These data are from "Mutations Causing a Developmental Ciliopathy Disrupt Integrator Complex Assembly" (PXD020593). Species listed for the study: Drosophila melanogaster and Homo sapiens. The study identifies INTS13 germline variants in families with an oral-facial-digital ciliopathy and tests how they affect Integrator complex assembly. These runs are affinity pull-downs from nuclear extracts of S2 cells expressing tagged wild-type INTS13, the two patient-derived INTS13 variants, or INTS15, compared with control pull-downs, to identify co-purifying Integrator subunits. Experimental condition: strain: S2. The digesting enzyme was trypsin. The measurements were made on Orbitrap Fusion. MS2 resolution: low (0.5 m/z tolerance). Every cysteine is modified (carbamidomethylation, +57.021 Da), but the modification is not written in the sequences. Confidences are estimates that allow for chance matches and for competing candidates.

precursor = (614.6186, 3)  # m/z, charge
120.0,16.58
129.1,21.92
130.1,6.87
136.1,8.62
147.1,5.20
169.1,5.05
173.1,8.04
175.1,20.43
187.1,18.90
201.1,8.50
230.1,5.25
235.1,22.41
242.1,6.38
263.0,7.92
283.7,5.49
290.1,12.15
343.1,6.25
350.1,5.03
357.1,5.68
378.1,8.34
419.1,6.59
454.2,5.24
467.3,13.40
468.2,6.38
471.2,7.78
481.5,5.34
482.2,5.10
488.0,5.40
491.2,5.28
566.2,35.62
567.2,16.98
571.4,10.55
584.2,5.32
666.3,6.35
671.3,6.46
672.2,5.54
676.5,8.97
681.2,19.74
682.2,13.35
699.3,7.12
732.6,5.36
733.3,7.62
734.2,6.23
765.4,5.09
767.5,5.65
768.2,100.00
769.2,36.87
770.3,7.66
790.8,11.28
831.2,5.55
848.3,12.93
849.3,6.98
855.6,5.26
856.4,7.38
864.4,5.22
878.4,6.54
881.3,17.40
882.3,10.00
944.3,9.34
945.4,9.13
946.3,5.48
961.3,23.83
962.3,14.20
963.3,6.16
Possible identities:
1. MMDLKDNLISDFEDR | confident
Molecular formula: C77H124N20O28S2
Error: +0.2 ppm
Intensity explained: 59%
Bond coverage: 11 of 14
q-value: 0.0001
Observed mass: 1840.834 Da
Residues the ladder does not order: K5-N7
Fragment assignments: Imm-F = 120.0; y1 = 175.1; a2 = 235.1; b2 = 263.0; y2 = 290.1; a3 = 350.1; b3 = 378.1; y3 = 419.1; b4 = 491.2; y4 = 566.2; y4 isotope = 567.2; y11++ = 676.5; y5 = 681.2; y6 = 768.2; y6 isotope = 769.2; y13++ = 790.8; b7-NH3 = 831.2; b7 = 848.3; b7 isotope = 849.3; y7 = 881.3; y7 isotope = 882.3; b8-NH3 = 944.3; b8 = 961.3; b8 isotope = 962.3